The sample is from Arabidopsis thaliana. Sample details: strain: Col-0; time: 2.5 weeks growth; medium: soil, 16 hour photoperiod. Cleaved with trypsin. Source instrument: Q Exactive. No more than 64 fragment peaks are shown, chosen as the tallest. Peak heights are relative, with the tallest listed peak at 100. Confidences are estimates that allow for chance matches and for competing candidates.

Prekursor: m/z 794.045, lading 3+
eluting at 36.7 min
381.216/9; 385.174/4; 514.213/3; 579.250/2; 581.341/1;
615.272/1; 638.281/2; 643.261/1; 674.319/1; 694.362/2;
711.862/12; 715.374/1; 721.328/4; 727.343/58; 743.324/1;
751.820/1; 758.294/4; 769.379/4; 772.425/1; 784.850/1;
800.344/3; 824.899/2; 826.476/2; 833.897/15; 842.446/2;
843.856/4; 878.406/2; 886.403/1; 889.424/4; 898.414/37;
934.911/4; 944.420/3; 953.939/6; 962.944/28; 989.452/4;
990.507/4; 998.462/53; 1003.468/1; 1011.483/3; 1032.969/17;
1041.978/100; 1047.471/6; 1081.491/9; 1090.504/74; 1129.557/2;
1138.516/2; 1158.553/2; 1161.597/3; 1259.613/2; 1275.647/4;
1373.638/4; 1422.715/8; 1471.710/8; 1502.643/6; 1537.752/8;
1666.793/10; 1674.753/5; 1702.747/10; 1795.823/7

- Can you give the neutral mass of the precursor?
  2379.113 Da, which is the difference m/z − 1.00728 multiplied by 3.

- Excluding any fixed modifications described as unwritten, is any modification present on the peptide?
  Nope.

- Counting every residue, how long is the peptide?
  Peptide length = 20 residues.

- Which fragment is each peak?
  1041.978 = y17++ | 1090.504 = y18++ | 727.343 = y18+++ | 998.462 = y16++ | 898.414 = y14++ | 962.944 = y15++ | 1032.969 = y17-H2O++ | 833.897 = y13++ | 711.862 = y11++ | 1666.793 = y13 | 1081.491 = y18-H2O++ | 381.216 = y3 | 1422.715 = y11 | 1537.752 = y12 | 1795.823 = y14 | 953.939 = y15-H2O++ | 769.379 = y12++ | 1275.647 = y10 | 385.174 = internal-PSAE | 934.911 = b16-H2O++ | 889.424 = y14-H2O++ | 989.452 = y16-H2O++ | 1161.597 = y9 | 514.213 = internal-PSAEE | 842.446 = y7 | 1138.516 = y19-NH3++ | 824.899 = y13-H2O++ | 643.261 = internal-PSAEEE

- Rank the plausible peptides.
  #1 SIPSAEEEDFNYRFNSISFK (0.99)